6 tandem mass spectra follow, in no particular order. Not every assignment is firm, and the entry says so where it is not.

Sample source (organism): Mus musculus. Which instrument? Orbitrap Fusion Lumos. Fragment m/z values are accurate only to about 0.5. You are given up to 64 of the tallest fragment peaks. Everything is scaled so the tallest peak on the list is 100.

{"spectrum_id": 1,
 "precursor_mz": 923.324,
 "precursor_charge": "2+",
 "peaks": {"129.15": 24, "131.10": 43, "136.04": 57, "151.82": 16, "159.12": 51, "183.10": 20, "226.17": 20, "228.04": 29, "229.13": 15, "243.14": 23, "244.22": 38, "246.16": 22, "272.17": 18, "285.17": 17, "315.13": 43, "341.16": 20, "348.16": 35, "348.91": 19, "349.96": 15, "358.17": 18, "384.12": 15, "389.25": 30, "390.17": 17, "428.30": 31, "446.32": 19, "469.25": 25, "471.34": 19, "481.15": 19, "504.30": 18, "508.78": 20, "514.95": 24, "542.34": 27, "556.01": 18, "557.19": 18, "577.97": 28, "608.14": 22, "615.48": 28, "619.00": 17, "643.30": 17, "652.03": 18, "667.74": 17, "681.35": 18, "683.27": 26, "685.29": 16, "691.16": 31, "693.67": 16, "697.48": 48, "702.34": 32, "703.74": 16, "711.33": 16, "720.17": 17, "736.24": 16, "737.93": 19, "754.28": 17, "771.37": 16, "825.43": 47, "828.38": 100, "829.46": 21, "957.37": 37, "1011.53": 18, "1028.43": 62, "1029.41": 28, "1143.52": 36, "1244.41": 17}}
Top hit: no peptide assigned

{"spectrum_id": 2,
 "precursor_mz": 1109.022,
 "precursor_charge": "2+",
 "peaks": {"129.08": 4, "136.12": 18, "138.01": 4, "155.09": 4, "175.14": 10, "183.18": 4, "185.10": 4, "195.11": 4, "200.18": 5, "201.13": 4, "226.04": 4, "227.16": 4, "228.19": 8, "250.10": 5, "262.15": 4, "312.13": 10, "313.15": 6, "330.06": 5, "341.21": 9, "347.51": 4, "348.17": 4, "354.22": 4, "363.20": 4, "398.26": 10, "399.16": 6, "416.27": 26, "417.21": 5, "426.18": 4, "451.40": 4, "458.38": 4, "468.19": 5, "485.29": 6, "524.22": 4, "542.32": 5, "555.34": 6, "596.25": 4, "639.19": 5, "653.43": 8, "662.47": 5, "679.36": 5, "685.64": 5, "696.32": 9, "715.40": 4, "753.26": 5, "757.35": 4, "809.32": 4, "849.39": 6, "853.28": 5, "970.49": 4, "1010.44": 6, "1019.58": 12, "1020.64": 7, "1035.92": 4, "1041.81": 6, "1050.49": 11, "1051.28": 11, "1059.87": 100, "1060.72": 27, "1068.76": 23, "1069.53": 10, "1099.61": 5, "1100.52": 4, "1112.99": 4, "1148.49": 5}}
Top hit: unknown

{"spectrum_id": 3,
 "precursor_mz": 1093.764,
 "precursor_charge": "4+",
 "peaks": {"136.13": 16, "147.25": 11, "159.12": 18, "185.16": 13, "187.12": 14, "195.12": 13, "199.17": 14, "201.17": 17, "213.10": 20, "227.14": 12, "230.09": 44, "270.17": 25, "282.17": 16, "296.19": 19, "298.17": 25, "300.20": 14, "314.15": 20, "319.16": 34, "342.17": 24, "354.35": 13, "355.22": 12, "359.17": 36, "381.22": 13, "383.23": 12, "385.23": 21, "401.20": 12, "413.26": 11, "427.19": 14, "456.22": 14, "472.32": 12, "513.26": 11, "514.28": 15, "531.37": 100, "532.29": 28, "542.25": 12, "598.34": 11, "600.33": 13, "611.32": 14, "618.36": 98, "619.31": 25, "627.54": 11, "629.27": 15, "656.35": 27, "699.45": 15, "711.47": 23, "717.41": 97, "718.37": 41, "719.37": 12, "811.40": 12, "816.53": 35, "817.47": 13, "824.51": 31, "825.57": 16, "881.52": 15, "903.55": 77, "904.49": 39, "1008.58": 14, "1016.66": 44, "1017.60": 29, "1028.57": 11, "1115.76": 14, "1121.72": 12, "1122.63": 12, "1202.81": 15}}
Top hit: no reliable match

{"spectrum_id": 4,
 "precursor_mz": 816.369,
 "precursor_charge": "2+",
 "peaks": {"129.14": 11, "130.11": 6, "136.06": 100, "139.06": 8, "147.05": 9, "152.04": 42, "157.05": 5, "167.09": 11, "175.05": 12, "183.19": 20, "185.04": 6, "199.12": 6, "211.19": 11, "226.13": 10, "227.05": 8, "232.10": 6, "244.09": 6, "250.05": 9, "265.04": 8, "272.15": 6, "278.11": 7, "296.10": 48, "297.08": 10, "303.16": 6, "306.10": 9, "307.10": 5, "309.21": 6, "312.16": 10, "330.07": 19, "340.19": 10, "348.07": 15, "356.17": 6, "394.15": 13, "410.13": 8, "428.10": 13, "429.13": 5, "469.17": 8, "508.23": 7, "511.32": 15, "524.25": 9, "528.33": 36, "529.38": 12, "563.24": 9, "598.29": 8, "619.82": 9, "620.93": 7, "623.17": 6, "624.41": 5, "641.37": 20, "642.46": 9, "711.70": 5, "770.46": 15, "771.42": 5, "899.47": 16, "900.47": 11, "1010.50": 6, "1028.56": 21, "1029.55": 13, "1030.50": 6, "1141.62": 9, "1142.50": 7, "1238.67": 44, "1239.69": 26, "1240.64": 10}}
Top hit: S[+79.9663]PEPLEEELPQQR, confident
Matched intensity: 45% | Bonds covered: 10 of 12
Fragment annotation: 296.10 [b3-98], 1238.67 [y10], 528.33 [y4], 1239.69 [y10 M+1], 1028.56 [y8], 641.37 [y5], 899.47 [y7], 511.32 [y4-17], 770.46 [y6], 394.15 [b3], 1029.55 [y8 M+1], 175.05 [y1], 529.38 [y4 M+1], 167.09 [b2-98], 900.47 [y7 M+1], 642.46 [y5 M+1], 1141.62 [y9], 619.82 [y10^2], 265.04 [b2], 1142.50 [y9 M+1], 1010.50 [y8-18], 303.16 [y2], 157.05 [y1-18], 771.42 [y6 M+1]

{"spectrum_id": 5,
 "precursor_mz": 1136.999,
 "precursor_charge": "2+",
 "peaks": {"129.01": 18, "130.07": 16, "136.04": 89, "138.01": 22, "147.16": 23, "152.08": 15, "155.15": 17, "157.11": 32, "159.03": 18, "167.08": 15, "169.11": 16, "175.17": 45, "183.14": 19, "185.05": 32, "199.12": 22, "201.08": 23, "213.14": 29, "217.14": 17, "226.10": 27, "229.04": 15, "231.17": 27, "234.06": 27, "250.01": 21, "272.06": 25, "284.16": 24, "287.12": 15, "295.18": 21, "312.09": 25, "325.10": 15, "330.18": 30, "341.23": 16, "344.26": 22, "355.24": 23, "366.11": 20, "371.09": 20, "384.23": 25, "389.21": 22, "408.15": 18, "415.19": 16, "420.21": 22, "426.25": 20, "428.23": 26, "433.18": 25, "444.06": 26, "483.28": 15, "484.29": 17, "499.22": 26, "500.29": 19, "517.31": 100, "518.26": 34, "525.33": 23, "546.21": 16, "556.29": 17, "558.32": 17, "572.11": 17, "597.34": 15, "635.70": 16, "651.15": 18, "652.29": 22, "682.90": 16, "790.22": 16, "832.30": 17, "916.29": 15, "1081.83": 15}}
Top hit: none found

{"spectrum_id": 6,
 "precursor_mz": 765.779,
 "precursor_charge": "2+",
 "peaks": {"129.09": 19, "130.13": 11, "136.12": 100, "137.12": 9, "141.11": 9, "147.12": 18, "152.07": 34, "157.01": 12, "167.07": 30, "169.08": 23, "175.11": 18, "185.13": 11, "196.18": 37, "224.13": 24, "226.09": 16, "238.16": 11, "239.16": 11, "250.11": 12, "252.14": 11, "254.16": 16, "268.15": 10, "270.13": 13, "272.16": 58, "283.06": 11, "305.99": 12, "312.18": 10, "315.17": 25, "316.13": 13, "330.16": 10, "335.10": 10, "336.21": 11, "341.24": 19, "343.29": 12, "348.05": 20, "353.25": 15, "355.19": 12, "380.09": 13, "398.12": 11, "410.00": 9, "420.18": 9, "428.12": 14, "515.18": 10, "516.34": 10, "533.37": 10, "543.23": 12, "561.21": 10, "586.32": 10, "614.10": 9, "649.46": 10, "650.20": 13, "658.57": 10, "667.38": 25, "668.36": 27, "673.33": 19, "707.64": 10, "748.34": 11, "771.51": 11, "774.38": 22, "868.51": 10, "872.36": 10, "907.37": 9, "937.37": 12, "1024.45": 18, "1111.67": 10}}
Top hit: GS[+79.9663]PSSYTSASSS[+79.9663]PR, leaning; else GSPS[+79.9663]SYTSASSS[+79.9663]PR, doubtful
Localization is not certain.
Fragment annotation, assuming the first: 136.12 [imm. Y], 272.16 [y2], 224.13 [b3-98], 774.38 [y8-98], 673.33 [y7-98], 341.24 [y3-98], 1024.45 [y10-98], 175.11 [y1], 254.16 [y2-18], 937.37 [y9-98], 157.01 [y1-18], 398.12 [b5-98], 515.18 [y5-98], 586.32 [y6-98], 872.36 [y8], 561.21 [b6-98], 907.37 [b10-98]